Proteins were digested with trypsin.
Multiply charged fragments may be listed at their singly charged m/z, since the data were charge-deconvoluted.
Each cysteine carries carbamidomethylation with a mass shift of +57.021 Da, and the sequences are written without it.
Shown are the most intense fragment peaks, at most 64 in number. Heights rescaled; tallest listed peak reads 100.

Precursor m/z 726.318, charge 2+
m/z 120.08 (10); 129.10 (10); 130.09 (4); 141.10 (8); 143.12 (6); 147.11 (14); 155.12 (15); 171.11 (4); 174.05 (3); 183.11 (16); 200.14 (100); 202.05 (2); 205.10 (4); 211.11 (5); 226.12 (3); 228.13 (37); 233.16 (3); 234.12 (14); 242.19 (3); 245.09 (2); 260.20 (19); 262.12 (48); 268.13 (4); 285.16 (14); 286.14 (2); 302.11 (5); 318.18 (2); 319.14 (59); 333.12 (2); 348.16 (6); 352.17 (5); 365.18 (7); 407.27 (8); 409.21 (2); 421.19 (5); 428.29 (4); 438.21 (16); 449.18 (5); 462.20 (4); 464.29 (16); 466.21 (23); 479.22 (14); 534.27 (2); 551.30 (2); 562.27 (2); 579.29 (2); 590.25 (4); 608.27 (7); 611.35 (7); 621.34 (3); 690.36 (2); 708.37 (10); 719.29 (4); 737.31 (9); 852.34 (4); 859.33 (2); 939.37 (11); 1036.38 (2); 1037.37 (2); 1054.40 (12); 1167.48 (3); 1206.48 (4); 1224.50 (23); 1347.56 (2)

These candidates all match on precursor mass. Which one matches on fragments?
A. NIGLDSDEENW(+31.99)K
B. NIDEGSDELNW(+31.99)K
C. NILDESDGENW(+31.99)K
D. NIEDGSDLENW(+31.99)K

It is A, NIGLDSDEENW(+31.99)K.

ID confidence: probable, 90%
Annotated peaks: 147.11 y1, 365.18 y2, 479.22 y3, 608.27 y4, 737.31 y5, 852.34 y6, 939.37 y7, 1054.40 y8, 1167.48 y9, 1224.50 y10, 228.13 b2, 285.16 b3, 129.10 y1-18, 130.09 y1-17, 348.16 y2-17, 462.20 y3-17, 590.25 y4-18, 719.29 y5-18, 1036.38 y8-18, 1037.37 y8-17, 1206.48 y10-18, 211.11 b2-17, 268.13 b3-17, 200.14 a2, 143.12 IG-28 internal, 171.11 IG internal, 286.14 GLD internal, 333.12 NW(+31.99) internal